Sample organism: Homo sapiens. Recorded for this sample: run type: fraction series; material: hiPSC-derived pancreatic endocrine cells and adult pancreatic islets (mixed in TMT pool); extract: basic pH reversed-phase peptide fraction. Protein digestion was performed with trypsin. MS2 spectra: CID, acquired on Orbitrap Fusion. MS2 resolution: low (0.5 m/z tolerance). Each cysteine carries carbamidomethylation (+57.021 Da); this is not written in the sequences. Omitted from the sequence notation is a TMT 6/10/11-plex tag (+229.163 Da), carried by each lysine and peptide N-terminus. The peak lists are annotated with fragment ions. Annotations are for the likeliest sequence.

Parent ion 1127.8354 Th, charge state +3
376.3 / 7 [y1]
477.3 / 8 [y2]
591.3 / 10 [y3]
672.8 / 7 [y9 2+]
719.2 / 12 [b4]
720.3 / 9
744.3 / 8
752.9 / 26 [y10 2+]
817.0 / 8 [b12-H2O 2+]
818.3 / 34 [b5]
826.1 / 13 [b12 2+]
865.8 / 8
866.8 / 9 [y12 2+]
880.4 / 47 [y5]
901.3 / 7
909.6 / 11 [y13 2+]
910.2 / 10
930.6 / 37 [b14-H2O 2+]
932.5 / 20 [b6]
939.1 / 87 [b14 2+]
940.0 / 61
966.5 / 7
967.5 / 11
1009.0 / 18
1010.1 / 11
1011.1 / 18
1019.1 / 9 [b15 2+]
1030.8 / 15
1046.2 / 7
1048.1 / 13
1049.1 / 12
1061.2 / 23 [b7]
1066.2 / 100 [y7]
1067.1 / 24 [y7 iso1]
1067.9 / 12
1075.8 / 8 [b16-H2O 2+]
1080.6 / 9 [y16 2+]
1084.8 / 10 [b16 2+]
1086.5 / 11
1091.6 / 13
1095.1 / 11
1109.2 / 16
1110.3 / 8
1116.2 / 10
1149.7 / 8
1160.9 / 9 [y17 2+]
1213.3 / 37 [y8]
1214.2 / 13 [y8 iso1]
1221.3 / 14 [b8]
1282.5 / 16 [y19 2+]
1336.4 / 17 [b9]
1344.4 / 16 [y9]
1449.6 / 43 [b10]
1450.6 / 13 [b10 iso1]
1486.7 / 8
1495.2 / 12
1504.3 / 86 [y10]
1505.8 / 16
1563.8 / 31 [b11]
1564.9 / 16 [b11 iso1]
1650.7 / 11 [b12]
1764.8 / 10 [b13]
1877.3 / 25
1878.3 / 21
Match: TCIDVNECDLNSNICMFGECENTK - secure
Mods: only the fixed ones
Error: -0.4 ppm
Cleavages seen: 18 of 23
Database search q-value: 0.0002
Species: Homo sapiens
Order taken from the database: T1-D4, G18-E19, C20-E21